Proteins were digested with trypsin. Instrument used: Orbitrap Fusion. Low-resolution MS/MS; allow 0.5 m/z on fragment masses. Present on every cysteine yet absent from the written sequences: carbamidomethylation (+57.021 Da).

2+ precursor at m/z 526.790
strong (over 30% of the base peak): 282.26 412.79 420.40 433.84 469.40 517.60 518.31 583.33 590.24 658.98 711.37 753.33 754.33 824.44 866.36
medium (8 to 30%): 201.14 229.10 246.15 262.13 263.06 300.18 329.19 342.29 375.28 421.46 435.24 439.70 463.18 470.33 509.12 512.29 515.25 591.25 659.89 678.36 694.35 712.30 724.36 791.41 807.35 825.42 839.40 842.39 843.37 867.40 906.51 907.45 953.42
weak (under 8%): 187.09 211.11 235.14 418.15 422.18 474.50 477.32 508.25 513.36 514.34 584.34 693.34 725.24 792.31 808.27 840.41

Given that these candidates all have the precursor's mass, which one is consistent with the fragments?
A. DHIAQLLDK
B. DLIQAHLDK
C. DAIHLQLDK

B = DLIQAHLDK. Per candidate, the matched b and y ions number 6 for A, 14 for B and 11 for C.

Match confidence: 0.99
Peak assignments: 711.37 -> y6+; 412.79 -> y7++; 517.60 -> parent-H2O++; 583.33 -> y5+; 824.44 -> y7+; 469.40 -> y8++; 712.30 -> y6+ 13C; 512.29 -> y4+; 229.10 -> b2+; 201.14 -> a2+; 906.51 -> b8+; 791.41 -> b7+; 825.42 -> y7+ 13C; 694.35 -> y6-NH3+; 342.29 -> b3+; 678.36 -> b6+; 907.45 -> b8+ 13C; 262.13 -> y2+; 375.28 -> y3+; 792.31 -> b7+ 13C; 584.34 -> y5+ 13C; 211.11 -> b2-H2O+; 693.34 -> y6-H2O+